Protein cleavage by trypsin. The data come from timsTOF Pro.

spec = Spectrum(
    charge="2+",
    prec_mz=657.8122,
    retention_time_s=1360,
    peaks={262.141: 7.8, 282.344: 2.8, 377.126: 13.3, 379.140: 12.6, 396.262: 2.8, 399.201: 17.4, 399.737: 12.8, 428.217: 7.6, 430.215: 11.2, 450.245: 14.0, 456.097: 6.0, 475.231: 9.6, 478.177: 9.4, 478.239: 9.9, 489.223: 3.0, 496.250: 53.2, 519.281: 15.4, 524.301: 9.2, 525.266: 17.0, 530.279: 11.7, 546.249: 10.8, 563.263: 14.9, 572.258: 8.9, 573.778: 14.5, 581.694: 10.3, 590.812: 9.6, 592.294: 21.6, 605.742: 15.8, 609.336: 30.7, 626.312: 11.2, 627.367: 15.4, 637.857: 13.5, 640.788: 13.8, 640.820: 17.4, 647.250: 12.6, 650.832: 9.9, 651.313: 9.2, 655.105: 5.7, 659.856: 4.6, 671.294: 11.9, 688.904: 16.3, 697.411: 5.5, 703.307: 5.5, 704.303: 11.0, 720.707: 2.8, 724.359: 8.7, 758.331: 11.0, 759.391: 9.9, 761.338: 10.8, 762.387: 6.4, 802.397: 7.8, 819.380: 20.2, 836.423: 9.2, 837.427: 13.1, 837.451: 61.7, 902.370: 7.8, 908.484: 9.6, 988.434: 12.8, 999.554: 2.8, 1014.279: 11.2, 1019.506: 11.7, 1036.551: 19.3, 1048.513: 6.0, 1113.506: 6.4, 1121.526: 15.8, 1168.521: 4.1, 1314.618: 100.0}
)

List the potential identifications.
MM[Oxidation]QALDIPHDK (probable); or M[Oxidation]MQALDIPHDK (outside chance)
The site of the modification is ambiguous.

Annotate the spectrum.
1314.618 is p, 837.451 is y7, 496.250 is y4, 609.336 is y5, 592.294 is y10²⁺, 819.380 is b7, 1036.551 is y9, 399.201 is y3, 379.140 is a3, 1019.506 is y9-NH3, 478.239 is y4-H2O, 908.484 is y8, 478.177 is b4, 724.359 is y6, 262.141 is y2, 428.217 is int. QALD, 1168.521 is b10

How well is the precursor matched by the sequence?
Taking 657.8127 as the calculated m/z, the error equals -0.7 ppm.